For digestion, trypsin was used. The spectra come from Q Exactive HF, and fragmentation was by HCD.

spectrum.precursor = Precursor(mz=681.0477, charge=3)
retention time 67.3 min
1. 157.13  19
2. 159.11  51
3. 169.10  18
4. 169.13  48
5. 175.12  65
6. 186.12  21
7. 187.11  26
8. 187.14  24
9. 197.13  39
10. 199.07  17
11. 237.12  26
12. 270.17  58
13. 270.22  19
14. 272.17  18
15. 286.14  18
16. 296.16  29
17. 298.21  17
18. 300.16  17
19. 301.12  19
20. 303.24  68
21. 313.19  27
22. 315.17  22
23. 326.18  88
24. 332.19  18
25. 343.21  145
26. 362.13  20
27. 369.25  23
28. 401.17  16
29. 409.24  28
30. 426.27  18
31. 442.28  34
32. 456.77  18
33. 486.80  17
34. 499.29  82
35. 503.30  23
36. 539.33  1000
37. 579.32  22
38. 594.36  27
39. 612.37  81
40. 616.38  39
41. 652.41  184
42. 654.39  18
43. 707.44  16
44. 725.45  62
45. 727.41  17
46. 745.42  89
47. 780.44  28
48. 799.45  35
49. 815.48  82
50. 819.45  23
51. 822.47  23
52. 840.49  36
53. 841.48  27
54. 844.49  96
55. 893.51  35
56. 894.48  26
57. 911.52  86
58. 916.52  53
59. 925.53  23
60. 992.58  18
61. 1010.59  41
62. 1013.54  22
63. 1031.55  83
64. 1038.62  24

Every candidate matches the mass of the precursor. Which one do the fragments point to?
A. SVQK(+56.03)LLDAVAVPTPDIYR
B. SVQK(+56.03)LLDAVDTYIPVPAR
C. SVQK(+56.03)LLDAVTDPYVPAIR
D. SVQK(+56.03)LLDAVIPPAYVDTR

The answer is B, SVQK(+56.03)LLDAVDTYIPVPAR. Looking at matched b and y ions, we get 10 for A, 17 for B, 11 for C and 10 for D.

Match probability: 90%
Fragment annotation:
539.33: y5
652.41: y6
343.21: y3
326.18: y3-17
911.52: b8
1031.55: y9
815.48: y7
499.29: b4
612.37: b5
175.12: y1
725.45: b6
270.17: y5^2
916.52: y8
159.11: a2
169.13: internal PV-28
1010.59: b9
197.13: internal PV
840.49: b7
893.51: b8-18
442.28: y4
594.36: b5-18
313.19: internal QK(+56.03)
187.11: b2
822.47: b7-18
1013.54: y9-18
315.17: b3
270.22: internal K(+56.03)L-28
169.10: b2-18
286.14: internal DAV
992.58: b9-18
426.27: internal QK(+56.03)L
298.21: internal K(+56.03)L
300.16: internal LDA
401.17: internal DAVD
707.44: b6-18